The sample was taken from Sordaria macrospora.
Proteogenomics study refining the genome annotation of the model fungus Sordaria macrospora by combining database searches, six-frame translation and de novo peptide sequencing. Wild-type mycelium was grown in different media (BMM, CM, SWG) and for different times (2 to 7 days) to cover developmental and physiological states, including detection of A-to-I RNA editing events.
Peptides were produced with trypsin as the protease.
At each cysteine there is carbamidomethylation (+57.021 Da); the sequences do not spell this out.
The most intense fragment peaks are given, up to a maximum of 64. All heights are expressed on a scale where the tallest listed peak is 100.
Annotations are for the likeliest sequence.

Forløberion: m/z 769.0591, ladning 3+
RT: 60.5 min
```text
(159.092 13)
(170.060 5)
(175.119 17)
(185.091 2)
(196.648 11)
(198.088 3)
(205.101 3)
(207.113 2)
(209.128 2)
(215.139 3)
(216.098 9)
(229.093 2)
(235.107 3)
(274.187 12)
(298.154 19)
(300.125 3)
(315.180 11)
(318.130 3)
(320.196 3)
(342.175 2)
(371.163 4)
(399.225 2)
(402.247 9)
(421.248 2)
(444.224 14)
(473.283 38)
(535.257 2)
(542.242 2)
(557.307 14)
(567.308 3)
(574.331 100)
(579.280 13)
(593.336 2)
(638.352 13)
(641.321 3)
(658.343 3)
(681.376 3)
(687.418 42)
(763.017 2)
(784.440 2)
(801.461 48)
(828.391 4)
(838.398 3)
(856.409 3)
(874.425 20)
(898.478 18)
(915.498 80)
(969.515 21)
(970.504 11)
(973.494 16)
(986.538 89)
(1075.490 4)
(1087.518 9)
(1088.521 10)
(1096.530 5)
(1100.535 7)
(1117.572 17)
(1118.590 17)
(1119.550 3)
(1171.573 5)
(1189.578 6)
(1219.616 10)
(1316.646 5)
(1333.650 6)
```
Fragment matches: 175.119 = y1+, 274.187 = y2+, 402.247 = y3+, 473.283 = y4+, 574.331 = y5+, 687.418 = y6+, 801.461 = y7+, 915.498 = y8+, 986.538 = y9+, 1117.572 = y10+, 315.180 = b2+, 444.224 = b3+, 557.307 = b4+, 874.425 = b7+, 973.494 = b8+, 784.440 = y7-NH3+, 898.478 = y8-NH3+, 969.515 = y9-NH3+, 1100.535 = y10-NH3+, 298.154 = b2-NH3+, 641.321 = b5-NH3+, 856.409 = b7-H2O+, 1171.573 = b10-NH3+, 198.088 = int(NT-H2O), 215.139 = int(IT), 216.098 = int(NT), 229.093 = int(NN), 318.130 = int(TTD), 342.175 = int(NNL), 159.092 = imm. W
Proposed peptide: WKEITTDVNTMANNLTAQVR (prob. 99%)
Calculated monoisotopic mass: 2304.1532 Da
From protein: histidine kinase (SMACR_00616, A0A8S8ZHC5)
Organism: Sordaria macrospora
Observed mass: 2304.155 Da
Order not shown by the fragments: W1-K2, T5-D7, N9-T10